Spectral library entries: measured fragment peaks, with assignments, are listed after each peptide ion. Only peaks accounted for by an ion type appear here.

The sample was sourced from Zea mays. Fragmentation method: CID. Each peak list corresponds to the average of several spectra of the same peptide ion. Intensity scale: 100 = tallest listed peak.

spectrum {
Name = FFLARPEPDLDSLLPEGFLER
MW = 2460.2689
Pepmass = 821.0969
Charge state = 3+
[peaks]
295.14:3[b2] 424.21:8[y7^2+] 480.75:6[y8^2+] 528.22:2[internal PDLDS] 621.33:7[y5] 642.32:3[b11-H2O^2+] 651.31:4[b11^2+] 685.83:15[b12-H2O^2+]
694.84:17[b12^2+] 742.37:11[b13-H2O^2+] 742.87:12[b13-NH3^2+] 750.37:5[y6] 751.38:13[b13^2+] 798.91:4[b14-H2O^2+] 800.91:3[y14^2+] 807.92:14[b14^2+]
847.42:100[y7] 861.45:3[b7] 960.50:11[y8] 1073.52:2[b9] 1073.58:1[y9] 1160.63:3[y10] 1503.76:2[y13]
}
Probability: 99%